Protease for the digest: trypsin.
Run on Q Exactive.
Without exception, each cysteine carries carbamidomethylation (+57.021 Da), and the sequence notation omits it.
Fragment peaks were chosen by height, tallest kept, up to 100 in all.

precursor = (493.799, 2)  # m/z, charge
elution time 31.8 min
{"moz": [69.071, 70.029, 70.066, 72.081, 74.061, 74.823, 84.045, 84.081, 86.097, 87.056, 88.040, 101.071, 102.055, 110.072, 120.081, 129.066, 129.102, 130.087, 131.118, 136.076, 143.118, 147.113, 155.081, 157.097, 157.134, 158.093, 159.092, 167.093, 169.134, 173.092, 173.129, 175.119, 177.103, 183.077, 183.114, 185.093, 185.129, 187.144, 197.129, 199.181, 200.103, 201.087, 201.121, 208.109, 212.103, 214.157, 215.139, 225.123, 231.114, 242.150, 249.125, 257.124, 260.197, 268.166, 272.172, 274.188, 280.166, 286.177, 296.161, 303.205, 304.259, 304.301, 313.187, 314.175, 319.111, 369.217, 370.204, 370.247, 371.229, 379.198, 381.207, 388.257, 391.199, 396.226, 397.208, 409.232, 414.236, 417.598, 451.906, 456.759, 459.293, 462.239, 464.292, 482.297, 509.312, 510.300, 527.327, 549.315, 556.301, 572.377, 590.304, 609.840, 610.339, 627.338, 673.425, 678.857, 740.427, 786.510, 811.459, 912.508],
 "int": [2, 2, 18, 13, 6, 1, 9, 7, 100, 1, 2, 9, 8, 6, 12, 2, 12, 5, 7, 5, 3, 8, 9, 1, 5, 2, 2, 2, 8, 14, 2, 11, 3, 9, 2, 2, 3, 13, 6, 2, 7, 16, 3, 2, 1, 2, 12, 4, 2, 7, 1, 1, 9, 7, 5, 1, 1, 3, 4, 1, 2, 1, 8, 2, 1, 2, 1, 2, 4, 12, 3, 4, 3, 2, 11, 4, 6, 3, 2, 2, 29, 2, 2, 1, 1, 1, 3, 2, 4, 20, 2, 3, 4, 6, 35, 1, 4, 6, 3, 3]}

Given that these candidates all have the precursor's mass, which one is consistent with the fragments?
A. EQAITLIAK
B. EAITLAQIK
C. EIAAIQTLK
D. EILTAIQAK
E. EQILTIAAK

Choice B, EAITLAQIK. Series b and y, matched ions: 1 for A, 9 for B, 4 for C, 2 for D and 1 for E.

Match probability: 99%
Interpreted peaks: imm. T at 74.061; imm. E-H2O at 84.045; imm. K-NH3 at 84.081; imm. L/I at 86.097; imm. Q at 101.071; a1 at 102.055; y1-H2O at 129.102; y1-NH3 at 130.087; y1 at 147.113; AI-CO internal at 157.134; a2 at 173.092; b2-H2O at 183.077; AI internal at 185.129; IT-CO internal at 187.144; IT-H2O internal at 197.129; AQ internal at 200.103; b2 at 201.087; QI-CO internal at 214.157; IT internal at 215.139; QI internal at 242.150; y2 at 260.197; a3 at 286.177; b3-H2O at 296.161; LAQ internal at 313.187; b3 at 314.175; y3-H2O at 370.247; y3-NH3 at 371.229; y3 at 388.257; b4-H2O at 397.208; TLAQ internal at 414.236; y4 at 459.293; y5 at 572.377; y6 at 673.425; y7 at 786.510